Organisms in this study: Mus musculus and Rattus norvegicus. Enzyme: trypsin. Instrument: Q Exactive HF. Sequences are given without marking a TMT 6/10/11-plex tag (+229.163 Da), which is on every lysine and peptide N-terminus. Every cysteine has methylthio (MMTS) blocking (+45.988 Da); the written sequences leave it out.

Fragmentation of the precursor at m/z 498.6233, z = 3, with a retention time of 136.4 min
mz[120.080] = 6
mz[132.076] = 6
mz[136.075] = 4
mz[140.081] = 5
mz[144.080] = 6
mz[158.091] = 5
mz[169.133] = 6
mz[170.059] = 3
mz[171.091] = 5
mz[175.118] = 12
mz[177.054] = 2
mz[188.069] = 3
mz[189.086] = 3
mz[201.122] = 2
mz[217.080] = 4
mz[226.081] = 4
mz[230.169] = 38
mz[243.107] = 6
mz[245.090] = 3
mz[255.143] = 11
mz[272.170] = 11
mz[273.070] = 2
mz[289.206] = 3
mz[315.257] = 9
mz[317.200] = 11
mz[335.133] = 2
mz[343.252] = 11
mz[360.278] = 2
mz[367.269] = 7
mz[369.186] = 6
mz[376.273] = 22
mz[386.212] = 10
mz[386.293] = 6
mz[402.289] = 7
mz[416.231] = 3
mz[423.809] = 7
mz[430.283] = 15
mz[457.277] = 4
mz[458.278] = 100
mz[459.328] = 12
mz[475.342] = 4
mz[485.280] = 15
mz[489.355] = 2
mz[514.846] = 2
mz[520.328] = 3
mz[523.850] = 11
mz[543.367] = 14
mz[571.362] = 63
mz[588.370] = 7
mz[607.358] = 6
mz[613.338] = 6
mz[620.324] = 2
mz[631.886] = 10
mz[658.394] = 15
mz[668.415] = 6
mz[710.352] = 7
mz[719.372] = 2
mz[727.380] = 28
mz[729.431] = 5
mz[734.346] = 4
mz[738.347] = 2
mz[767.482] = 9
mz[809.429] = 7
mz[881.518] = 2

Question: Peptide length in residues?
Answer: 11 residues.

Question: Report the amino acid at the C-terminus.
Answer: The residue is arginine (R).

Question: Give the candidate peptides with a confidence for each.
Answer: LN(deam)IPVNQVNPR [almost certain, 99%]

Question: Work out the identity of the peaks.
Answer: 158.09: y1-NH3, 175.12: y1, 230.17: whole tag, 243.11: NQ internal, 255.14: y2-NH3, 272.17: y2, 315.26: a1, 343.25: b1, 369.19: y3-NH3, 386.21: y3, 430.28: a2, 458.28: b2, 485.28: y4, 543.37: a3, 571.36: b3, 613.34: y5, 668.42: b4, 710.35: y6-NH3, 727.38: y6, 767.48: b5, 809.43: y7-NH3, 881.52: b6

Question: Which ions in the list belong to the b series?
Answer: b1, b2, b3, b4, b5 and b6.

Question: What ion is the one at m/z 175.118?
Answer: The signal at m/z 175.118 corresponds to y1, namely the last residue (R), charge 1+.

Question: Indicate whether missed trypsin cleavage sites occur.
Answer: No site was missed.